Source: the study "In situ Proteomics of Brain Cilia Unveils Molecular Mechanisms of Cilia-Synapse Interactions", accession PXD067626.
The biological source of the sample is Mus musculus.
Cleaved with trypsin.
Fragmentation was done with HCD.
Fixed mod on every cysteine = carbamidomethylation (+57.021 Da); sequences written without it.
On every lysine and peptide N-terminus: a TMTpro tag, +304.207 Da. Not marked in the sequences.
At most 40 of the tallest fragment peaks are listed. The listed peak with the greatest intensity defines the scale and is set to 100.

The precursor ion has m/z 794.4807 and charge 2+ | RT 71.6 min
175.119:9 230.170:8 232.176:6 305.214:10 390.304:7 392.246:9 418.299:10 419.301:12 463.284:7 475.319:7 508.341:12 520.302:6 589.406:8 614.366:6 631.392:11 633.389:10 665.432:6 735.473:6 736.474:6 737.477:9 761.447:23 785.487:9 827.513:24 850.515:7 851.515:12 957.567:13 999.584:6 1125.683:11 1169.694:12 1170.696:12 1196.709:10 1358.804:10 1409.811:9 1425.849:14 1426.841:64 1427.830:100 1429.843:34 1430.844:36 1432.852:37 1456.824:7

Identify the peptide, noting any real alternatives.
SAGLQPVPIVFR (prob. 99%)

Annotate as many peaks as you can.
175.12 = y1+, 305.21 = intact tag, 392.25 = b1+, 463.28 = b2+, 520.30 = b3+, 614.37 = y5-NH3+, 631.39 = y5+, 633.39 = b4+, 761.45 = b5+, 827.51 = y7+, 957.57 = b7+, 1125.68 = y10+, 1196.71 = y11+

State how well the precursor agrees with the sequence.
Error 0.0 ppm vs. calculated m/z 794.4807.